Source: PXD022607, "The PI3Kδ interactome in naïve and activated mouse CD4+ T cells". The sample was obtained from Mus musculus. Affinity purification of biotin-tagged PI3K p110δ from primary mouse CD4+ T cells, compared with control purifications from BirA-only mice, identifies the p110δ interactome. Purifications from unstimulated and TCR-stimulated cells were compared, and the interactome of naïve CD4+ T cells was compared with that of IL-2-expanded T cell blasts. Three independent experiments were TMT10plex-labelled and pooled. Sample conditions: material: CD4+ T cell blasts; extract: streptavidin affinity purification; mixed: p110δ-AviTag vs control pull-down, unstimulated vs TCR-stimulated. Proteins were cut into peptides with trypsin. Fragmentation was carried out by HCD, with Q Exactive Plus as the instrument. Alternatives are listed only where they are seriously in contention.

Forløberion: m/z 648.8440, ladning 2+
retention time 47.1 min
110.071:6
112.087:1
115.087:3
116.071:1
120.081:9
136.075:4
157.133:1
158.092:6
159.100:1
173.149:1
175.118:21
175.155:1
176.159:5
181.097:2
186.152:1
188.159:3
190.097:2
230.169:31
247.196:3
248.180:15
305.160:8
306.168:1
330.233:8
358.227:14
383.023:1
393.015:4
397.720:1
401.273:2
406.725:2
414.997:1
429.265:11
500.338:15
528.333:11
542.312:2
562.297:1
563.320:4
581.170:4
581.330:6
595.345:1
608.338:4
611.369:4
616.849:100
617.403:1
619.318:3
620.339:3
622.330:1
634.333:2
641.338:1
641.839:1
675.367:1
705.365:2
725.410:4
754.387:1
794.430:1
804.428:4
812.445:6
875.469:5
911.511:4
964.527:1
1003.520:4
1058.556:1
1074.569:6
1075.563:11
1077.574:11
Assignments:
  175.118 y_1 +R
  622.330 y_5
  358.227 b_1 +(tmt)-Q
  429.265 b_2 +A
  528.333 b_3 +V
  675.367 b_4 +M(ox)
  158.092 y_1-NH3
  305.160 y_2-NH3
  705.365 y_6-CH4SO
  875.469 y_8-CH4SO
  611.369 b_4-CH4SO
  725.410 b_5-CH4SO
  812.445 b_6-CH4SO
  911.511 b_7-CH4SO
  330.233 a_1
  401.273 a_2
  500.338 a_3
  616.849 prec-CH4SO(2+)
  112.087 imm. R-NH3
  120.081 imm. F
  230.169 intact tag
ID: (tmt)-QAVM(ox)NSVFR
Assignment confidence: 90%
Modified residues: a TMT 6/10/11-plex tag on the N-terminus and oxidation on M4 | Chemical formula: C53[13C]4H94N15[15N]O16S | Mass error: -9.6 ppm | Explained intensity: 66% | Bonds covered: 5 of 8 | From protein: RNA-binding protein 7 (Rbm7, Q9CQT2) | Residues: 144-152 | Protein's organism: Mus musculus | Observed mass: 1295.673 Da